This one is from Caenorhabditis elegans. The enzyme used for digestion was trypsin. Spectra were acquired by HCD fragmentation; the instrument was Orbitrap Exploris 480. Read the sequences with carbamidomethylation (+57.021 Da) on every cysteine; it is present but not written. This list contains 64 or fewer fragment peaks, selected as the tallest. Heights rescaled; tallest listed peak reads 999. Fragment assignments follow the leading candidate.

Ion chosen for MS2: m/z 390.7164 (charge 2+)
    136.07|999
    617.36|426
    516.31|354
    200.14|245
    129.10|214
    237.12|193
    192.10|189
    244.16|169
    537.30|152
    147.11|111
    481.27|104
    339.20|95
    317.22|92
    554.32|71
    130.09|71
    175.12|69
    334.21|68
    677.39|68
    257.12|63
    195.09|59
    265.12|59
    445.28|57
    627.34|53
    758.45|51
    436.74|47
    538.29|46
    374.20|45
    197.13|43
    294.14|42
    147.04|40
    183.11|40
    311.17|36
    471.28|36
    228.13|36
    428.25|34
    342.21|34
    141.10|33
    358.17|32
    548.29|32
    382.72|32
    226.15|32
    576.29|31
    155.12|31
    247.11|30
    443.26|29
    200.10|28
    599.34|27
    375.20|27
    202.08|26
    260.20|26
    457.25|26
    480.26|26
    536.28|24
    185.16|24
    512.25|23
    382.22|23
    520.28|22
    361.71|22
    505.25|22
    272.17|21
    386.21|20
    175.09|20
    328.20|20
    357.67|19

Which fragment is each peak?
y1	147.11
y2	260.20
y3	317.22
y4	445.28
y5	516.31
y6	617.36
b2	265.12
y1-H2O	129.10
y1-NH3	130.09
y4-NH3	428.25
y6-H2O	599.34
b2-H2O	247.11
a2	237.12
internal-AQ	200.10
internal-AQG	257.12
internal-TAQG	358.17
Y immonium	136.07

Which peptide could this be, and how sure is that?
1. YTAQGLK (prob. 99%)

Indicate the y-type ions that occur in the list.
y1, y2, y3, y4, y5 and y6.